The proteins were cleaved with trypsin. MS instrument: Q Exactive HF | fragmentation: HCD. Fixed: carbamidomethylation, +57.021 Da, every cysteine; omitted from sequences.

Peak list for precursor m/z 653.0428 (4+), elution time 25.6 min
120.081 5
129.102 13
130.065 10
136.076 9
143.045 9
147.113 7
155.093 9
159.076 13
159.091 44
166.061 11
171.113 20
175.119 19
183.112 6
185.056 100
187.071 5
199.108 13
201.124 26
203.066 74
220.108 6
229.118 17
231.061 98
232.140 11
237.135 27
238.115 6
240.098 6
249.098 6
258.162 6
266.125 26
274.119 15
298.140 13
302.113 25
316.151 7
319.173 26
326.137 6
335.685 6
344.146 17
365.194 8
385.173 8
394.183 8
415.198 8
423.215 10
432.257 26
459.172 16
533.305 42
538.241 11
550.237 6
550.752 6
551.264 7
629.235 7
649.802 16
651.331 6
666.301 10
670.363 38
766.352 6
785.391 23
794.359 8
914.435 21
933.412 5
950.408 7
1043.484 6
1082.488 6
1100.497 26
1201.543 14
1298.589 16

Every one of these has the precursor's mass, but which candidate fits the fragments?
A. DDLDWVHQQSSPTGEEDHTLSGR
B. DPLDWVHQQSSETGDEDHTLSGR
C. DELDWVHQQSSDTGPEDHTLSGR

Select A (DDLDWVHQQSSPTGEEDHTLSGR). b and y ions matched to peaks: 18 for A, 9 for B and 9 for C.

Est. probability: 0.99
Marked peaks: b2+ = 231.06, a2+ = 203.07, immonium W = 159.09, y5+ = 533.31, y6+ = 670.36, internal VH = 237.14, internal LS = 201.12, y4+ = 432.26, y3+ = 319.17, internal HQ = 266.13, y10+ = 1100.50, internal DW = 302.11, y7+ = 785.39, y8+ = 914.44, internal PT-CO = 171.11, y1+ = 175.12, b3+ = 344.15, internal DL = 229.12, y12+ = 1298.59, b4+ = 459.17, y12++ = 649.80, internal DW-CO = 274.12, y11+ = 1201.54, internal TG = 159.08, internal PT = 199.11, y2+ = 232.14, internal DWVH = 538.24, internal WVH = 423.22, internal PTGE = 385.17, internal VHQ = 365.19, internal LDW = 415.20, internal HQQ = 394.18, a3+ = 316.15, y9+ = 1043.48, y10-H2O+ = 1082.49, y10++ = 550.75, b3-H2O+ = 326.14, y6++ = 335.69, internal LS-H2O = 183.11, internal GE = 187.07